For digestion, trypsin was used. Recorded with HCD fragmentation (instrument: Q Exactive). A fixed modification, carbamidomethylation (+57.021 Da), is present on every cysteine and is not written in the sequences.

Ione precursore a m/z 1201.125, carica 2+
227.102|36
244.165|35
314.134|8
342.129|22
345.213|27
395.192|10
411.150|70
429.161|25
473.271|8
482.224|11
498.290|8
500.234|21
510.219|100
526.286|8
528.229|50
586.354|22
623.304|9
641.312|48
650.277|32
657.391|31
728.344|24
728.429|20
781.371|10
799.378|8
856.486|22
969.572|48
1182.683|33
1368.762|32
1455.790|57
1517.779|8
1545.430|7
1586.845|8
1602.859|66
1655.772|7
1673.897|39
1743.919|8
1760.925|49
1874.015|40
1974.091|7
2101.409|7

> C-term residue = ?
K (lysine).

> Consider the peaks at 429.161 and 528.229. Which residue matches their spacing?
The gap comes to 99.068. The residue that fits is valine (V), residue mass 99.068.

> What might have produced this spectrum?
DPESVLSAFSWNVLQAALQTPK 0.99

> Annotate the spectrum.
227.102,int PE
244.165,y2
314.134,a3
342.129,b3
345.213,y3
411.150,b4-H2O
429.161,b4
473.271,y4
500.234,a5
510.219,b5-H2O
526.286,int PESVL
528.229,b5
586.354,y5
623.304,b6-H2O
641.312,b6
657.391,y6
728.344,b7
728.429,y7
781.371,b8-H2O
799.378,b8
856.486,y8
969.572,y9
1182.683,y11
1368.762,y12
1455.790,y13
1602.859,y14
1673.897,y15
1743.919,y16-NH3
1760.925,y16
1874.015,y17

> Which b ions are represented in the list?
b3, b4, b5, b6, b7 and b8.